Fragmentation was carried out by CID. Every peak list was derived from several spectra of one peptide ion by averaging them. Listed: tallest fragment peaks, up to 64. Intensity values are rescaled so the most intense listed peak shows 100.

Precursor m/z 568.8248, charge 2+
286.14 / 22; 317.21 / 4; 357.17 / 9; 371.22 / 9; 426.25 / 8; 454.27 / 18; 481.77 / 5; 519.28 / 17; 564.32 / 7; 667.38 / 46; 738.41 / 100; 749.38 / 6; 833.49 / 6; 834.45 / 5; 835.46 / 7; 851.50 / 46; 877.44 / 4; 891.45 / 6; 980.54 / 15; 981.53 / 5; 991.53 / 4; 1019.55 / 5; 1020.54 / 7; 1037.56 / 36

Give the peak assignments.
317.21 y3 +GLK
454.27 y4 +H
667.38 y6 +VN
738.41 y7 +A
851.50 y8 +I
426.25 y8^2
980.54 y9 +E
1037.56 y10 +G
519.28 y10^2
286.14 b3 +VGE
877.44 b9
481.77 y9-H2O^2
1019.55 y10-H2O
981.53 y9 iso1

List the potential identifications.
VGEIAVNHGLK (prob. 99%)

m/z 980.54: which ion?
Assignment for m/z 980.54: y9, i.e. the last 9 residues (EIAVNHGLK), charge 1+.